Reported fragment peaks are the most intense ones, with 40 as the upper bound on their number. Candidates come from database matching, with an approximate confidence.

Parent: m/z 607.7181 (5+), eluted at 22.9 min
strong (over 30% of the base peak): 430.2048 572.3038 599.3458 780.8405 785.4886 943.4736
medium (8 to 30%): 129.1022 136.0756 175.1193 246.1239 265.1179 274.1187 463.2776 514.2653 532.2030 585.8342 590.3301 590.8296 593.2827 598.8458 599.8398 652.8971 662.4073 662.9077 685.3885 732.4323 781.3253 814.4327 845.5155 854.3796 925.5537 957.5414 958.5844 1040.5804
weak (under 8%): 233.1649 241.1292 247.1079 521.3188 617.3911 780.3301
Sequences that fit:
  EYTDIKYETTDNGSIAKITINRPHVR (0.60)
Measured neutral mass: 3033.554 Da
Fragment annotation: 136.0756 Y immonium, 175.1193 y1+, 265.1179 a2+, 521.3188 y14+++, 617.3911 y10++, 652.8971 y11++

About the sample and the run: The sample is from Akkermansia muciniphila ATCC BAA-835. The proteins were cleaved with trypsin. Acquisition: HCD on Orbitrap Exploris 480.